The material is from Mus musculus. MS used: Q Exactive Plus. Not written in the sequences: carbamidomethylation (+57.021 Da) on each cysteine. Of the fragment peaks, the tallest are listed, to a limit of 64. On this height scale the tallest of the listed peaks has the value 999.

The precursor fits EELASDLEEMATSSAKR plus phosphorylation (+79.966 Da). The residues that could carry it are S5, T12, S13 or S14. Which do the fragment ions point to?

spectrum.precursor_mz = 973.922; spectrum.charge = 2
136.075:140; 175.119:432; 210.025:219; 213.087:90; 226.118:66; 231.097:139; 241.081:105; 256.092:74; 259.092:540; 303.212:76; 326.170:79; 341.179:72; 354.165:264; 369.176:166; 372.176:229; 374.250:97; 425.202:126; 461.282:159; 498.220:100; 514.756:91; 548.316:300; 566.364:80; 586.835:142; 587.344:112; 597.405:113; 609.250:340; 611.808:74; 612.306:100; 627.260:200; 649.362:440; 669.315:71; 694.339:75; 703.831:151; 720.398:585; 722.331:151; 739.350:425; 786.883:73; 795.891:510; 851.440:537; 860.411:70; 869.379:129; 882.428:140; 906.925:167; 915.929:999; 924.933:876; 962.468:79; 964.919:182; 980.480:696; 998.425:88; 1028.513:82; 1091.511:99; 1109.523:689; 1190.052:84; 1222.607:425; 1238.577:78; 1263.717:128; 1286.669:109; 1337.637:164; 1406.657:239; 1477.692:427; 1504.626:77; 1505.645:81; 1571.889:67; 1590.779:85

When tested against y7 at 720.398, y9 at 980.480 and y10 at 1109.523, the placement at S5 holds and the placement at T12 does not. ion(s): y7 at 720.398, y9 at 980.480 and y10 at 1109.523 | fits: S5 | does not fit: S13. The ions y7 at 720.398, y9 at 980.480 and y10 at 1109.523 fit S5 and not S14. The modification is located at S5, i.e. EELAS[Phospho]DLEEMATSSAKR.

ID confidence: 0.99
Labelled peaks:
  175.12 y1
  303.21 y2
  374.25 y3
  461.28 y4
  548.32 y5
  649.36 y6
  720.40 y7
  851.44 y8
  980.48 y9
  1109.52 y10
  1222.61 y11
  611.81 y11²⁺
  1337.64 y12
  669.32 y12²⁺
  1504.63 y13
  259.09 b2
  372.18 b3
  962.47 y9-H2O
  1091.51 y10-H2O
  1406.66 y13-H3PO4
  703.83 y13-H3PO4²⁺
  1477.69 y14-H3PO4
  739.35 y14-H3PO4²⁺
  1590.78 y15-H3PO4
  795.89 y15-H3PO4²⁺
  860.41 y16-H3PO4²⁺
  241.08 b2-H2O
  354.17 b3-H2O
  425.20 b4-H2O
  627.26 b6-H3PO4
  869.38 b8-H3PO4
  998.43 b9-H3PO4
  231.10 a2
  924.93 precursor-H3PO4²⁺
  964.92 precursor-H2O²⁺
  612.31 y11²⁺ iso1
  1505.65 y13 iso1